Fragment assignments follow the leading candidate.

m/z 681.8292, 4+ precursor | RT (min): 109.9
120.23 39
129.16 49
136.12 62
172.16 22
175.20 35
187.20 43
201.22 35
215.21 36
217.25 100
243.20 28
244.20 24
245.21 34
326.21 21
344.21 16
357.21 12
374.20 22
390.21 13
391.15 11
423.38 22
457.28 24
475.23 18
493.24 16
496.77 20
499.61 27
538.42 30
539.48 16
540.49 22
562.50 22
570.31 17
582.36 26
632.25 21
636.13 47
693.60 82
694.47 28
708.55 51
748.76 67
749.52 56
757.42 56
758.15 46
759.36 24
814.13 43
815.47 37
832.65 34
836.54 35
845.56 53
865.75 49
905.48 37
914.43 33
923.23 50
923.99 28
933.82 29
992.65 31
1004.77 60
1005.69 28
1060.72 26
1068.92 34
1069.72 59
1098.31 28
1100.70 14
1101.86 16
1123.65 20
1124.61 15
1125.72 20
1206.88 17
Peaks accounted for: y1 175.20; y3++ 201.22; y4 538.42; y5++ 326.21; y6 708.55; y7 845.56; y7++ 423.38; y8 992.65; y8++ 496.77; y9 1123.65; y9++ 562.50; y10++ 636.13; y11++ 693.60; y12++ 757.42; y13++ 814.13; y14++ 865.75; y15++ 923.23; y16++ 1004.77; y17++ 1068.92; y18++ 1125.72; b2 245.21; b3 374.20; b4 475.23; b4-H2O 457.28; b5-H2O 570.31; a2 217.25; Imm-F 120.23; Imm-Y 136.12; y9 isotope 1124.61
Top candidate: MLETIEYDCIQDFMFHGIHLLR
Probability: 99%
Not ruled out: nothing close
Mods: none; Monoisotopic mass: 2723.2910 Da; Mass error: -1.2 ppm; Backbone bonds with an ion: 19 of 21; Protein match: Condensin-2 complex subunit G2 (Ncapg2, Q6DFV1); Neutral mass: 2723.288 Da; Order not shown by the fragments: M1-L2

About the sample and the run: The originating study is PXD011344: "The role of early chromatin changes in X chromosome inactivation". This sample is of Mus musculus origin. Conditions of this sample: strain: TX1072 female embryonic stem cell line or derived clone; material: embryonic stem cell nuclear extract; extract: anti-FLAG immunoprecipitation, on-bead digest. Digest: trypsin. Mass spectrometer: Orbitrap Fusion. Fragmentation method: HCD. Fragment m/z values are accurate only to about 0.5.